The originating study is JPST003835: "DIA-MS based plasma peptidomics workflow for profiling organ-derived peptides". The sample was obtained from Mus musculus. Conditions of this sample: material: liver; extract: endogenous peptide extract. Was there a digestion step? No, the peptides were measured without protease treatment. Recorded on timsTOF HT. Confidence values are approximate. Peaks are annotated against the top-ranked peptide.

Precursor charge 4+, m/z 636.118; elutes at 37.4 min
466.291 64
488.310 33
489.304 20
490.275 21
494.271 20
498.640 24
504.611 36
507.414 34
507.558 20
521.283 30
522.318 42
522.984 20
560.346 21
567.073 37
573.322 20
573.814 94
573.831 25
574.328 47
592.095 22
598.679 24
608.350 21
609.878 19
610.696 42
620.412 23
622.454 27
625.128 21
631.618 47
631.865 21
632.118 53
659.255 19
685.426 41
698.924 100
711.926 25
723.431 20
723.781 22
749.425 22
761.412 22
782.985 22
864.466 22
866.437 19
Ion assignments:
466.29: b_12 3+
488.31: y_4
498.64: b_13 3+
522.32: b_14 3+
573.32: y_10 2+
631.62: precursor-H2O 4+
631.87: precursor-NH3 4+
632.12: precursor-NH3 4+ M+1
698.92: b_12 2+
749.43: y_6
761.41: b_20 3+
782.99: b_14 2+
864.47: y_7
Interpretation: ETRKRKGLKEGIPALDNFLDKL
ID confidence: 90%
Formula: C113H193N33O33
Calculated monoisotopic mass: 2540.4439 Da
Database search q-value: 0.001
From protein: Elongation factor 2 (Eef2, P58252)
Species: Mus musculus
Observed mass: 2540.443 Da
Order not shown by the fragments: E1-I12, N17-F18, L19-D20, K21-L22